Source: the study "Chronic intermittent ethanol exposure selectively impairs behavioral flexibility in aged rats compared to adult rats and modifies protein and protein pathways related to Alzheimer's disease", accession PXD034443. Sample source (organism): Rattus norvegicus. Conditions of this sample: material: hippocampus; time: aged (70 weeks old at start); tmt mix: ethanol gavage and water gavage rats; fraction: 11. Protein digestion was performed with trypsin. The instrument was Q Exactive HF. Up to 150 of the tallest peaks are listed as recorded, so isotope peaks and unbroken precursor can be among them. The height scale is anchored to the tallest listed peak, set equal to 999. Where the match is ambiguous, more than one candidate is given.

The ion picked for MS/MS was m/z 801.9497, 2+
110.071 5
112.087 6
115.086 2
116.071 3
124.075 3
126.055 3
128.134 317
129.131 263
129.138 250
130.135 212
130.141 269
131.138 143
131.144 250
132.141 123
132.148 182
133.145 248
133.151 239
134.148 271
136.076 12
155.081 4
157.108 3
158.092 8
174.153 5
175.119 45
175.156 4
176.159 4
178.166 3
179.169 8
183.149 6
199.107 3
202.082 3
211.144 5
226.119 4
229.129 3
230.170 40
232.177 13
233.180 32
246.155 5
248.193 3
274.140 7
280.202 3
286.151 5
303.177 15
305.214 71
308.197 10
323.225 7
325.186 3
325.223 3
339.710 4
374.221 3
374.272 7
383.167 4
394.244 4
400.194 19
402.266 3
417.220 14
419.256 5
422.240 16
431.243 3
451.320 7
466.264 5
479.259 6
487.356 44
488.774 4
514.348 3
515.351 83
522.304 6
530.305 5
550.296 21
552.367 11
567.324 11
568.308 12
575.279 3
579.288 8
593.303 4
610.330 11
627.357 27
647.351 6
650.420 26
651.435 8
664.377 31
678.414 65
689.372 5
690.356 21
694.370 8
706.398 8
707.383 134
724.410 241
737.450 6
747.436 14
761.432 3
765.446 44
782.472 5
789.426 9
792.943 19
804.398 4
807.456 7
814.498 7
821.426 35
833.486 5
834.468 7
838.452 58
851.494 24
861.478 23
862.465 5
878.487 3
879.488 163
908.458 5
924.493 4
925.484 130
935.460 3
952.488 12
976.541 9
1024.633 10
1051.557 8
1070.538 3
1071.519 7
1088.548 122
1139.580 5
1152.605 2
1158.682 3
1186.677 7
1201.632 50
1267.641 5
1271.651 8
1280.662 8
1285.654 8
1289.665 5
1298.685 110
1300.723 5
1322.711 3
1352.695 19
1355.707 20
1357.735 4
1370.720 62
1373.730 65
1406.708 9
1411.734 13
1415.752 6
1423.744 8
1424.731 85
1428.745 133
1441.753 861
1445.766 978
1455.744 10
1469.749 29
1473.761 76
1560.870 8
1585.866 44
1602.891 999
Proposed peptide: [TMTpro]-PLYSNPPLNGAR - 99%
Chemical formula: C66[13C]7H116N18[15N]2O20
Calculated monoisotopic mass: 1601.8850 Da
Protein's organism: Rattus norvegicus
Peak annotations: 112.09 Imm-R-NH3, 128.13 tag reporter, 129.13 tag reporter, 129.14 tag reporter, 130.14 tag reporter, 130.14 tag reporter, 131.14 tag reporter, 131.14 tag reporter, 132.14 tag reporter, 132.15 tag reporter, 133.15 tag reporter, 133.15 tag reporter, 134.15 tag reporter, 136.08 Imm-Y, 157.11 y1-H2O+, 158.09 y1-NH3+, 175.12 y1+, 229.13 y2-NH3+, 246.16 y2+, 286.15 y3-NH3+, 303.18 y3+, 305.21 whole tag, 308.20 int. PPL, 325.19 int. PLN, 374.27 a1+, 400.19 y4-NH3+, 402.27 b1+, 417.22 y4+, 422.24 int. NPPL, 479.26 int. PPLNG, 487.36 a2+, 515.35 b2+, 530.31 y5+, 550.30 int. PPLNGA, 610.33 y6-NH3+, 627.36 y6+, 650.42 a3+, 678.41 b3+, 707.38 y7-NH3+, 724.41 y7+, 737.45 a4+, 747.44 b4-H2O+, 765.45 b4+, 792.94 precursor-H2O++, 821.43 y8-NH3+, 838.45 y8+, 851.49 a5+, 861.48 b5-H2O+, 862.47 b5-NH3+, 879.49 b5+, 908.46 y9-NH3+, 925.48 y9+, 976.54 b6+, 1070.54 y10-H2O+, 1071.52 y10-NH3+, 1088.55 y10+, 1158.68 a8+, 1186.68 b8+, 1201.63 y11+, 1300.72 b9+, 1357.74 b10+, 1602.89 precursor+